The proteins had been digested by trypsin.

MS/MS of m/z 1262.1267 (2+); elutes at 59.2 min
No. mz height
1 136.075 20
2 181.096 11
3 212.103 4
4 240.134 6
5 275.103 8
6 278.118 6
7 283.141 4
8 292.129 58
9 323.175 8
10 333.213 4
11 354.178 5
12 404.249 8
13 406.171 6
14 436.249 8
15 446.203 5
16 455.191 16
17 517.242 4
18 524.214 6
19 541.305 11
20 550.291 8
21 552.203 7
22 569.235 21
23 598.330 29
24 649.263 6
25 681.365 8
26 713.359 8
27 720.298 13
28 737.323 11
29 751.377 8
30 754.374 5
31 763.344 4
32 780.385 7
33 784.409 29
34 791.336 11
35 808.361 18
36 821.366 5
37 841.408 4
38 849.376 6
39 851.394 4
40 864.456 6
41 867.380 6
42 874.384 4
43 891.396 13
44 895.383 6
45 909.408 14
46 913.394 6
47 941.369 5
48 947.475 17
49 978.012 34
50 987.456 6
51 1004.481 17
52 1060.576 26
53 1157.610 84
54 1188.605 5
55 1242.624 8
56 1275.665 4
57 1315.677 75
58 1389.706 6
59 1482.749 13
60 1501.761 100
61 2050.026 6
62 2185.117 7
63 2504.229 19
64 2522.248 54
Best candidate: YQYNPAATIWGTPLYWGHAVSK
ID confidence: very strong, 99%
Mods: none
Chemical formula: C121H167N29O31
Theoretical neutral mass: 2522.2383 Da
Precursor error: +0.2 ppm
Share of listed intensity explained: 70%
Backbone bonds with an ion: 15 of 21
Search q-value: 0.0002
Precursor neutral mass: 2522.239 Da
Cleavage: one end was not made by the enzyme
Order not fixed by the main ion series: Y1-Q2, P5-A6, G11-T12, P13-L14, V20-K22
Annotated peaks:
  136.08 imm(Y)
  212.10 int(NP)
  240.13 int(PAA)
  275.10 b2-NH3
  283.14 int(NPA)
  292.13 b2
  333.21 y3
  354.18 int(NPAA)
  404.25 y4
  406.17 int(QYN)
  446.20 int(YNPA)
  455.19 b3
  541.31 y5
  552.20 b4-NH3
  569.24 b4
  598.33 y6
  649.26 b5-NH3
  720.30 b6-NH3
  737.32 b6
  751.38 y13^2
  784.41 y7
  791.34 b7-NH3
  808.36 b7
  891.40 b8-H2O
  909.41 b8
  947.48 y8
  978.01 y18^2
  1004.48 b9-H2O
  1157.61 y10
  1315.68 y12
  1501.76 y13